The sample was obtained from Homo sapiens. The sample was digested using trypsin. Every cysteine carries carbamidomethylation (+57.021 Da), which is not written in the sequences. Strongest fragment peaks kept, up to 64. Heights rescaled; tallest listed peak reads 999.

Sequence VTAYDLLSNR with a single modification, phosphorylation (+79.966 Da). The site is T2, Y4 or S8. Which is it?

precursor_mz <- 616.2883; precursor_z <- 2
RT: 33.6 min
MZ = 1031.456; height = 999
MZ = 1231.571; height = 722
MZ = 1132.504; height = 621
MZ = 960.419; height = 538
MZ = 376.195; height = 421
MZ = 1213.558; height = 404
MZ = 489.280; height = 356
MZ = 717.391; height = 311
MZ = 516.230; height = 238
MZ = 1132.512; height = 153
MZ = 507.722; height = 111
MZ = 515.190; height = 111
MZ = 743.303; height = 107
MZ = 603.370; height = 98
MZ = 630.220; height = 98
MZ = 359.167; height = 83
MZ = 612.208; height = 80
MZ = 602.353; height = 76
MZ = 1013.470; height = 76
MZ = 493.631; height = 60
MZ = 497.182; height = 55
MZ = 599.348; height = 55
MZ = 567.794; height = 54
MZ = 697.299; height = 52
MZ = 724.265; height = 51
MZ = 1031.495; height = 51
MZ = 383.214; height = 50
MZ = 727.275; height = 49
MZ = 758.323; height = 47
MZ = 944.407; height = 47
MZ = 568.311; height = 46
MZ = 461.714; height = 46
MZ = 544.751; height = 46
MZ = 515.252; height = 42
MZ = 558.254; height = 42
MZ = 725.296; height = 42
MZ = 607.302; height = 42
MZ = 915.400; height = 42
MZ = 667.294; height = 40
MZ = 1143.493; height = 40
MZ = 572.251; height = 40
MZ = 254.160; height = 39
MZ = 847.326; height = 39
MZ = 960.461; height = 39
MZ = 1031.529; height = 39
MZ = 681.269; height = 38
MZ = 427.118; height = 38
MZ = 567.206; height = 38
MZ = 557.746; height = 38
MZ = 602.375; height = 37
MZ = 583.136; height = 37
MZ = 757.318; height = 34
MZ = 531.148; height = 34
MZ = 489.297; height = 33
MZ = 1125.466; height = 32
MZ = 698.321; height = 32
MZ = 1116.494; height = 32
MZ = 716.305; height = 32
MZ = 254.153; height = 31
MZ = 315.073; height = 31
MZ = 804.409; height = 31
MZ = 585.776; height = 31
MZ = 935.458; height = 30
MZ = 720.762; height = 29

The site is Y4, and the peptide is written VTAY(ph)DLLSNR. When tested against y8^2+ at 516.230, y7 at 960.419 and y8 at 1031.456, the placement at Y4 holds and the placement at T2 does not. Y4, not S8, is consistent with y3 at 376.195, y4 at 489.280 and y6 at 717.391.

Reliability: very strong
Matched peaks:
| m/z | ion |
|---|---|
| 254.153 | b3-H2O |
| 315.073 | internal-AY(ph) |
| 359.167 | y3-NH3 |
| 376.195 | y3 |
| 489.280 | y4 |
| 497.182 | b4-H2O |
| 507.722 | y8-NH3^2+ |
| 515.190 | b4 |
| 516.230 | y8^2+ |
| 531.148 | internal-TAY(ph)D |
| 557.746 | y9-H2O^2+ |
| 612.208 | b5-H2O |
| 630.220 | b5 |
| 717.391 | y6 |
| 725.296 | b6-H2O |
| 743.303 | b6 |
| 960.419 | y7 |
| 1031.456 | y8 |
| 1132.504 | y9 |
| 1231.571 | prec |